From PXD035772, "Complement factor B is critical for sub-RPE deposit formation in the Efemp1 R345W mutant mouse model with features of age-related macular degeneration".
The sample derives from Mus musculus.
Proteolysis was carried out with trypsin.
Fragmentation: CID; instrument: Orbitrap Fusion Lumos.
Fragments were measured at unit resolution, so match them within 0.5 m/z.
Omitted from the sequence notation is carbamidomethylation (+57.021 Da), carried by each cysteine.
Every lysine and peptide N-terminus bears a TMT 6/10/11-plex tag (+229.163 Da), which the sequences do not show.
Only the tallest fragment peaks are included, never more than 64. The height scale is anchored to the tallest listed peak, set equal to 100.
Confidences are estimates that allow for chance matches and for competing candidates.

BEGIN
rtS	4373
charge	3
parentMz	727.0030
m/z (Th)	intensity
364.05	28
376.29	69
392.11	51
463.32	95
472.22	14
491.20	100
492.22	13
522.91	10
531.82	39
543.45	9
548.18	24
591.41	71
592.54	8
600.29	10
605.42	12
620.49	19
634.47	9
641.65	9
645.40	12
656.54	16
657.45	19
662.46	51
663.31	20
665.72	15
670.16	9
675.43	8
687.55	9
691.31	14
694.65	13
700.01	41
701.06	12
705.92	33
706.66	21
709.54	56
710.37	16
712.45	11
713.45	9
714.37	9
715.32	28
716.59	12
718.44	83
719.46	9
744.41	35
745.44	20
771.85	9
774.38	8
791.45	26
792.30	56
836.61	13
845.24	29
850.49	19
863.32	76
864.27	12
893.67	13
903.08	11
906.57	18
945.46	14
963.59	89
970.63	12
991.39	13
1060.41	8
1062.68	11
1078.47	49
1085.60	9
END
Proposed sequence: LEANSPEDDEDDEDK
Assignment confidence: 99%
Could also be: -
PTMs: only the fixed ones | Molecular formula: C83[13C]8H141N19[15N]2O40 | Error: +0.8 ppm | Intensity explained: 27%
Ions assigned:
* 376.29 = y1
* 491.20 = y2
* 620.49 = y3
* 850.49 = y5
* 605.42 = y8^2
* 670.16 = y9^2
* 718.44 = y10^2
* 472.22 = b2
* 657.45 = b4
* 744.41 = b5
* 970.63 = b7
* 1085.60 = b8
* 543.45 = b8^2 or b3
* 492.22 = y2 iso1
* 745.44 = b5 iso1